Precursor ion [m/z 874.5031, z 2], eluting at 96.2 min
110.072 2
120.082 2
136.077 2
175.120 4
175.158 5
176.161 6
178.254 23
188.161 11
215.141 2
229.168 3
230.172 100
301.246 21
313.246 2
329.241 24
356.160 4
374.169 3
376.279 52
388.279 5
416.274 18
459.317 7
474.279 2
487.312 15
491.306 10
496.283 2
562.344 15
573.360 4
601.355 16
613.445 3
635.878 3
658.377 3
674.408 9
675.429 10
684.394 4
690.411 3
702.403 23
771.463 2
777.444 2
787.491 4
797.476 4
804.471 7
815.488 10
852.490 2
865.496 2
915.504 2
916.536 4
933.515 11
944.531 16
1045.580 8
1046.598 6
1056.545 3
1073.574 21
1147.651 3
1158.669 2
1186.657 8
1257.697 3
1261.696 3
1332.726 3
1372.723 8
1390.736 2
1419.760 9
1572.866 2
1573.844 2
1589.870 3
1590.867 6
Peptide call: [TMT6plex]-VSANTIEELADK[TMT6plex]
Assignment confidence: almost certain, 99%
Not ruled out: n/a
Elemental formula: C70[13C]8H132N16[15N]2O26 | Mass error: +8.4 ppm | Explained intensity: 83% | Bonds covered: 11 of 11 | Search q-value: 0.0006 | Source protein: Urocanate reductase (Dhaf_3960, B8FSI5) | Position in protein: 454-465 | Specificity: one end was not made by the enzyme | Order not fixed by the main ion series: none
Annotated peaks:
  376.279 y1+
  491.306 y2+
  562.344 y3+
  675.429 y4+
  804.471 y5+
  933.515 y6+
  1046.598 y7+
  1147.651 y8+
  1261.696 y9+
  1332.726 y10+
  1419.760 y11+
  329.241 b1+
  416.274 b2+
  487.312 b3+
  601.355 b4+
  702.403 b5+
  815.488 b6+
  944.531 b7+
  1073.574 b8+
  1186.657 b9+
  1257.697 b10+
  1372.723 b11+
  474.279 y2-NH3+
  915.504 y6-H2O+
  684.394 b5-H2O+
  797.476 b6-H2O+
  1056.545 b8-NH3+
  301.246 a1+
  388.279 a2+
  459.317 a3+
  573.360 a4+
  674.408 a5+
  787.491 a6+
  916.536 a7+
  1045.580 a8+
  1158.669 a9+
  865.496 precursor-H2O++
  215.141 TI internal
  374.169 SANT internal
  230.172 cleaved tag

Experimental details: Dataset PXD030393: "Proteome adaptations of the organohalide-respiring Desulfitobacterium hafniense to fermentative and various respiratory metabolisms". Origin (species): Desulfitobacterium hafniense DCB-2. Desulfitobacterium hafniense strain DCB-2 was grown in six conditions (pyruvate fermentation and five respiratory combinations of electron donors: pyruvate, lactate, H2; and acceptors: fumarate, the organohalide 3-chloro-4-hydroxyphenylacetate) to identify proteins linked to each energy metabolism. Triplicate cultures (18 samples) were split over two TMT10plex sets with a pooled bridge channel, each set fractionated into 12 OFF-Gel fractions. Conditions of this sample: strain: DCB-2; material: cells; extract: OFF-Gel peptide fraction; fraction: 01. Enzyme used for proteolysis: trypsin. The fragmentation method was HCD, and the measurements were made on Orbitrap Fusion Lumos.